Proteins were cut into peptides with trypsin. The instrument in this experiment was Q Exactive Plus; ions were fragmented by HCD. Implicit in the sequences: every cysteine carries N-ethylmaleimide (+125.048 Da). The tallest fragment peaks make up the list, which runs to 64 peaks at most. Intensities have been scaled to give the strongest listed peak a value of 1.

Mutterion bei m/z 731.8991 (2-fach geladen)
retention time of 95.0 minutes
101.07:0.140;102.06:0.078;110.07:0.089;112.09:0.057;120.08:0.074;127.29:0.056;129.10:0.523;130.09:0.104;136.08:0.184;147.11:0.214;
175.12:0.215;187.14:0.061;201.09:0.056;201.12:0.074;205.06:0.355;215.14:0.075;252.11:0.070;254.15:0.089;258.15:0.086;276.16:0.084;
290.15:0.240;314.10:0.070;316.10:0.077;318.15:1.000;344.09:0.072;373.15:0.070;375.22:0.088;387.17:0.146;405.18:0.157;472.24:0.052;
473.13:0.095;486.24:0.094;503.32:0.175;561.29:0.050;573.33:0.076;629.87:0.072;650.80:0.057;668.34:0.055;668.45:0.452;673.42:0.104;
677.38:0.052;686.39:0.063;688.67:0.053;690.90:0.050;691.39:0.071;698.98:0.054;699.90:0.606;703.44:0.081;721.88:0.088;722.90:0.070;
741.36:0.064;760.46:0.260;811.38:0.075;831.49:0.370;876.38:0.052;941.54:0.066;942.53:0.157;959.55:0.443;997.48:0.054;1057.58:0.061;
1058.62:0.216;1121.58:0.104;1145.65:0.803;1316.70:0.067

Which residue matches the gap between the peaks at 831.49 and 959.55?
They sit 128.06 apart, and that matches glutamine (Q) (residue mass 128.06).

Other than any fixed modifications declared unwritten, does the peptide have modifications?
Yes, it is modified: oxidation on M1.

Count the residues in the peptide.
Residues: 14.

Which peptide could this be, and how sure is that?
{"M(ox)GISVQASGIKVEK": "99%"}

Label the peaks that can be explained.
318.15 is b3, 1145.65 is y11, 699.90 is precursor-CH4SO²⁺, 129.10 is y1-H2O, 959.55 is y9, 831.49 is y8, 205.06 is b2, 760.46 is y7, 290.15 is a3, 1058.62 is y10, 147.11 is y1, 503.32 is y4, 405.18 is b4, 942.53 is y9-NH3, 387.17 is b4-H2O, 101.07 is Q immonium, 673.42 is y6, 130.09 is y1-NH3, 486.24 is b5-H2O, 254.15 is b3-CH4SO, 375.22 is y3, 258.15 is y2-H2O, 276.16 is y2, 102.06 is E immonium, 573.33 is y11²⁺, 201.12 is IS internal, 629.87 is y12²⁺, 722.90 is precursor-H2O²⁺, 1316.70 is b13, 941.54 is y9-H2O

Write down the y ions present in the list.
y1, y2, y3, y4, y6, y7, y8, y9, y10, y11 and y12.

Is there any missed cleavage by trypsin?
1, C-terminal to K11.

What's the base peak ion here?
m/z 318.15 corresponds to b3, i.e. the first 3 residues (MGI), charge 1+.

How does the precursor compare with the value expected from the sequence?
theoretical_mz=731.9003; error=-1.7 ppm.